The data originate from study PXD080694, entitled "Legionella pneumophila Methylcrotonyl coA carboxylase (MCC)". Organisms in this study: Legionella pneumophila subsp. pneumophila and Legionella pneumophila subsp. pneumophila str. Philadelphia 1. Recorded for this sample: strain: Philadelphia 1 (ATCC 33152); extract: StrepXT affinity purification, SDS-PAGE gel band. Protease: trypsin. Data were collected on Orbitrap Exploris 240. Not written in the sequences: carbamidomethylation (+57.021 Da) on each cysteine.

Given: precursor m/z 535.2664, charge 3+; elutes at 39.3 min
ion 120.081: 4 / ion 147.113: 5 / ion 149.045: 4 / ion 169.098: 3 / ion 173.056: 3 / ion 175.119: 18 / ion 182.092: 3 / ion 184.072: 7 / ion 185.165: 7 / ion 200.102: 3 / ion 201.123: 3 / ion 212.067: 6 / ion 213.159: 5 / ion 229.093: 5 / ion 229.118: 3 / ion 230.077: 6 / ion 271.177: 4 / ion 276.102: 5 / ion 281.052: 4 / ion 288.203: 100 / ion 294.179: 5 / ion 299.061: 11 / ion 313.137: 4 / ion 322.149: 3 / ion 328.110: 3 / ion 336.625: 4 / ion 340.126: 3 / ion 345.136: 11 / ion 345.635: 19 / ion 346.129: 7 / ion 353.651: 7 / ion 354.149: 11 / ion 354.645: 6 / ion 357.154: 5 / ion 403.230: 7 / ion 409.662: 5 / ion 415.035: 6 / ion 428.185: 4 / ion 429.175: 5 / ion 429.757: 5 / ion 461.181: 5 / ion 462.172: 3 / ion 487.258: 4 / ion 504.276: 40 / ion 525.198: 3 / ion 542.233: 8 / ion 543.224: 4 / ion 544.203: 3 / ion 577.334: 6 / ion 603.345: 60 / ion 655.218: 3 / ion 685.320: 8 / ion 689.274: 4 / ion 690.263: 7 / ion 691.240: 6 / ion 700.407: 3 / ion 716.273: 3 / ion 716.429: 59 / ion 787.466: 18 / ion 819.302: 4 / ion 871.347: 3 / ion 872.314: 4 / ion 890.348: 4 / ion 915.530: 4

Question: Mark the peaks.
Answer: 175.12 = y(1) +R, 288.20 = y(2) +L, 403.23 = y(3) +D, 504.28 = y(4) +T, 603.35 = y(5) +V, 716.43 = y(6) +L, 787.47 = y(7) +A, 915.53 = y(8) +Q, 229.09 = b(2) +NN, 357.15 = b(3) +Q, 428.19 = b(4) +A, 542.23 = b(5) +N, 271.18 = y(2)-NH3, 212.07 = b(2)-NH3, 340.13 = b(3)-NH3, 185.17 = int LV-CO, 200.10 = int QA, 201.12 = int VT, 213.16 = int LV, 229.12 = int DL, 276.10 = int M[Oxidation]Q, 461.18 = int QANM[Oxidation]

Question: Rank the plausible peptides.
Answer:
1. NNQANM[Oxidation]QALVTDLR | 99%